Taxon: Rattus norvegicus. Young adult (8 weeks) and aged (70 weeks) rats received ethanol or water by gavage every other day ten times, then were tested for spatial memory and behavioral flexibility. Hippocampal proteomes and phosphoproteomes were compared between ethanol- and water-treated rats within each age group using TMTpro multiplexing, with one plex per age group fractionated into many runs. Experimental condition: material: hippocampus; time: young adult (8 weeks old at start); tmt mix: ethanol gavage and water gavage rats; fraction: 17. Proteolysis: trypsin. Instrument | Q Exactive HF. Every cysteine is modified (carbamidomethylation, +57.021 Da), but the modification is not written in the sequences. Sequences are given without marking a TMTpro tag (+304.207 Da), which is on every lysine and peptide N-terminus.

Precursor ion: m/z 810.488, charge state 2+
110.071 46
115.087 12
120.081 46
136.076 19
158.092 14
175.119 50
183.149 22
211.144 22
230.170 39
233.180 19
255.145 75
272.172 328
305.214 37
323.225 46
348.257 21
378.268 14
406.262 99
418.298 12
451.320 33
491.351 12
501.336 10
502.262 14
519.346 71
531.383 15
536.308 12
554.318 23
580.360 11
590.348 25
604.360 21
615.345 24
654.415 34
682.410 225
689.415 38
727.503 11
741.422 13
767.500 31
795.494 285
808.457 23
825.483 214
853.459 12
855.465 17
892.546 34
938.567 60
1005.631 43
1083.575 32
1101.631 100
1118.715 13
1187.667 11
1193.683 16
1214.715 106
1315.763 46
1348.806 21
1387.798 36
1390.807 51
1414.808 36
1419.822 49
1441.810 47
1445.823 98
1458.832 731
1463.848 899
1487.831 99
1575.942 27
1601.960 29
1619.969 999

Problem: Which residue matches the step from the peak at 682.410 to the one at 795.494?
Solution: Taking the difference yields 113.084, in agreement with leucine or isoleucine (L/I), residue mass 113.084.

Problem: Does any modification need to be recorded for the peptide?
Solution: No, none.

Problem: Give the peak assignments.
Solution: 175.119 is y1, 272.172 is y2, 502.262 is y4, 615.345 is y5, 825.483 is y7, 938.567 is y8, 1101.631 is y9, 1214.715 is y10, 406.262 is b1, 519.346 is b2, 682.410 is b3, 795.494 is b4, 892.546 is b5, 1005.631 is b6, 1118.715 is b7, 1348.806 is b9, 158.092 is y1-NH3, 255.145 is y2-NH3, 808.457 is y7-NH3, 501.336 is b2-H2O, 378.268 is a1, 491.351 is a2, 654.415 is a3, 767.500 is a4, 1619.969 is precursor, 554.318 is internal-PILTE, 136.076 is imm(Y), 305.214 is tag ion

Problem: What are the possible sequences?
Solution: TLYIPILTEPR
Est. probability: 99%